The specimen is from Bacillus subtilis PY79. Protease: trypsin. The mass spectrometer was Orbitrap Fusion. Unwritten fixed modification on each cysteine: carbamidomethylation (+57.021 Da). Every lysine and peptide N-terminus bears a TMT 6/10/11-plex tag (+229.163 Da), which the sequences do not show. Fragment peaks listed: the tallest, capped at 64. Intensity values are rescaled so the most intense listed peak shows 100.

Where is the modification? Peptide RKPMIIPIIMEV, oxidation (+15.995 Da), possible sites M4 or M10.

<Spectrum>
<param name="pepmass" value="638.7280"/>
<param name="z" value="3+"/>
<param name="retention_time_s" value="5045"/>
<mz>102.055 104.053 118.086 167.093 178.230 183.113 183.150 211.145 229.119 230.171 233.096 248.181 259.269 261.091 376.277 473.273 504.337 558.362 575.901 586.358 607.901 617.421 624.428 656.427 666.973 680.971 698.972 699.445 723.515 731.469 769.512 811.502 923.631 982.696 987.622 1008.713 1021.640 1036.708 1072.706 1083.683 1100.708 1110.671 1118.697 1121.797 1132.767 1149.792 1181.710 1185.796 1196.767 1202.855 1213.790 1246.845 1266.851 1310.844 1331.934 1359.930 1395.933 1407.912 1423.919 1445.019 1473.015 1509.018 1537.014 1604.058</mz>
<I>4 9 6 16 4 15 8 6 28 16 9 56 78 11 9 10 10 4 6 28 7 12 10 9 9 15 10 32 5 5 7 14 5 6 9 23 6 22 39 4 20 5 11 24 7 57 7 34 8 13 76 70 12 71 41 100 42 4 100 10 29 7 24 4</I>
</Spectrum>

The evidence from b6+ at 1213.790, b7+ at 1310.844 and b8+ at 1423.919 fits M4 and not M10. Modified at M4: RKPM[+15.9949]IIPIIMEV.

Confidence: 0.99
Explained peaks:
Imm-E	102.055
Imm-M	104.053
y1+	118.086
y2-H2O+	229.119
intact tag	230.171
b4+	987.622
b5-CH4SO+	1036.708
a5+	1072.706
b5-NH3+	1083.683
b5+	1100.708
b6-CH4SO+	1149.792
a6+	1185.796
b6-NH3+	1196.767
b6+	1213.790
b7-CH4SO+	1246.845
b7+	1310.844
b8-CH4SO+	1359.930
a8+	1395.933
b8+	1423.919
b9-CH4SO+	1473.015
a9+	1509.018
b9+	1537.014
b10-CH4SO+	1604.058